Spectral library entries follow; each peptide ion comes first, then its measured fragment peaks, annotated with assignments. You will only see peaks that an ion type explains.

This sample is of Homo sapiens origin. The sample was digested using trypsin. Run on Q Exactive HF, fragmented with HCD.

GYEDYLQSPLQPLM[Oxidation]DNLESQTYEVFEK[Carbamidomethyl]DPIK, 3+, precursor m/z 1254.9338
339.2021 [64] internal PLQ
357.2492 [84] y3
408.1409 [36] internal YED
426.2338 [42] internal LQSP
465.1629 [55] b4
472.2762 [17] y4
600.2283 [46] a5
628.2279 [56] b5
657.3949 [29] y5
741.3100 [37] b6
786.4376 [40] y6
869.3733 [17] b7
933.5104 [70] y7
956.4061 [33] b8
1032.5719 [44] y8
1161.6174 [44] y9
1203.1074 [62] y20-CH4SO(2+)
1226.5922 [35] y20-NH3(2+)
1235.1062 [100] y20(2+)
1290.6141 [34] y21-NH3(2+)
1324.6692 [56] y10
1404.1847 [32] y23(2+)
1404.6870 [92] y23(2+) iso1
1425.7349 [45] y11
1640.8290 [53] y13
1769.8395 [27] y14
1996.9691 [17] y16
Probability correct: 0.85